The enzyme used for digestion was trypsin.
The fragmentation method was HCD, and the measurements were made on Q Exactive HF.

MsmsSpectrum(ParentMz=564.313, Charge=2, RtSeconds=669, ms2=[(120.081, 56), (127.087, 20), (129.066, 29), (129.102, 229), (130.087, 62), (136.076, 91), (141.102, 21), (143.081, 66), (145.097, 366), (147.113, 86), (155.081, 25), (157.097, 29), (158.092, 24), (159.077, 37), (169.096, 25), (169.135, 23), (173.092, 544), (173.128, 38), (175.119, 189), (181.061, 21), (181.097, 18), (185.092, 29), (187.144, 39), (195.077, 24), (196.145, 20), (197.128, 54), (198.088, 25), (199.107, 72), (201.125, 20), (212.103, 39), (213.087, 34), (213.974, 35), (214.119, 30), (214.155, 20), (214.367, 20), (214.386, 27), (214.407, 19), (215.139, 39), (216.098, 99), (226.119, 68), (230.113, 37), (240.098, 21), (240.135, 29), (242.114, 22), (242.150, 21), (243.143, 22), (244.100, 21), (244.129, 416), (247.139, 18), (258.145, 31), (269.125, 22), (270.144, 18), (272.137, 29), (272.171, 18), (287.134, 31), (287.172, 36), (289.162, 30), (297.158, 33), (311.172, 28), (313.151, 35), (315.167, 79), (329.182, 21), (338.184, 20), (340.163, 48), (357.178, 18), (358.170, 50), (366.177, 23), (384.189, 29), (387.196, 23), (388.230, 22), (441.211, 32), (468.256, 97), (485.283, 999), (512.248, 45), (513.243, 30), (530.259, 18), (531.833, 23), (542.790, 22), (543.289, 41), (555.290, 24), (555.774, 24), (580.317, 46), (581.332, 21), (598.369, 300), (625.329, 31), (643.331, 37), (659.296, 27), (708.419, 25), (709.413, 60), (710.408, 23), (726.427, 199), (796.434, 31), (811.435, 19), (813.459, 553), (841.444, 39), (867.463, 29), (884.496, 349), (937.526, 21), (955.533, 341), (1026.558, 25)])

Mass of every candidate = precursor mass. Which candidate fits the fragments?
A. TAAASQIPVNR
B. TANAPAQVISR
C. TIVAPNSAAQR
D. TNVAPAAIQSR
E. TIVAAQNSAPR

A fits best.

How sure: near certain, 99%
Peak assignments: 175.119 y(1) | 289.162 y(2) | 388.230 y(3) | 485.283 y(4) | 598.369 y(5) | 726.427 y(6) | 813.459 y(7) | 884.496 y(8) | 955.533 y(9) | 173.092 b(2) | 244.129 b(3) | 315.167 b(4) | 530.259 b(6) | 158.092 y(1)-NH3 | 272.137 y(2)-NH3 | 468.256 y(4)-NH3 | 796.434 y(7)-NH3 | 867.463 y(8)-NH3 | 937.526 y(9)-H2O | 155.081 b(2)-H2O | 226.119 b(3)-H2O | 297.158 b(4)-H2O | 384.189 b(5)-H2O | 512.248 b(6)-H2O | 625.329 b(7)-H2O | 145.097 a(2) | 287.172 a(4) | 143.081 internal AA | 159.077 internal AS | 169.135 internal PV-CO | 197.128 internal PV | 198.088 internal SQ-H2O | 212.103 internal AAS-H2O | 214.119 internal VN | 214.155 internal QI-CO | 216.098 internal SQ | 230.113 internal AAS | 242.150 internal QI | 269.125 internal ASQ-H2O | 287.134 internal ASQ | 311.172 internal PVN | 329.182 internal SQI | 358.170 internal AASQ